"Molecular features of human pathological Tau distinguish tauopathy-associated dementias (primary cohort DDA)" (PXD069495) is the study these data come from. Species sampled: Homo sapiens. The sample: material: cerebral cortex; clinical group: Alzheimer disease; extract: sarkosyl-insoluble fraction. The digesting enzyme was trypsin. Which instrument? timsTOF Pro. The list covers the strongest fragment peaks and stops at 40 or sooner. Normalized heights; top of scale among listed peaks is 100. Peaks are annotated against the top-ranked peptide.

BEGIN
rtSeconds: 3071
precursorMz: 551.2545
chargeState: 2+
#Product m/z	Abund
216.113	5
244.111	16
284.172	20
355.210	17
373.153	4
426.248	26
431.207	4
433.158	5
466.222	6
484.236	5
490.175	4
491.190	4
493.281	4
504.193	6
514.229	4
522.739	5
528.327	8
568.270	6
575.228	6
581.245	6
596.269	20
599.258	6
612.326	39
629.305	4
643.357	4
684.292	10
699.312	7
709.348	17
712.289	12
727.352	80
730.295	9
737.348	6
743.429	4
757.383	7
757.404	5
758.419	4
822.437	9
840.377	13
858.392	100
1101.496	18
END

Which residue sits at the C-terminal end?
Lysine (K)

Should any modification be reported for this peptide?
None.

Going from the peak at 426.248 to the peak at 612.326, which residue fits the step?
A gap of 186.078 fits tryptophan (W), residue mass 186.079.

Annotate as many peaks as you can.
ion	m/z
y2	284.172
y3	355.210
y4	426.248
y5	612.326
y6	727.352
y7	858.392
y8++	522.739
b2	244.111
b4	490.175
y6-H2O	709.348
y7-H2O	840.377
y8-NH3++	514.229
a2	216.113
prec	1101.496
internal-DWA	373.153
internal-WMD	433.158
internal-WAAH	466.222
internal-MDWA	504.193

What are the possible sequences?
GWMDWAAHK
Confidence in the match: 99%

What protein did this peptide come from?
Protein NDRG2 (NDRG2, Q9UN36), residues 177 to 185.

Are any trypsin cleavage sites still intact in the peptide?
No missed sites.

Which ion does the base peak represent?
Assignment for m/z 858.392: y7, i.e. the last 7 residues (MDWAAHK), charge 1+.

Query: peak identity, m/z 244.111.
The peak at m/z 244.111 is b2: the first 2 residues (GW), charge 1+.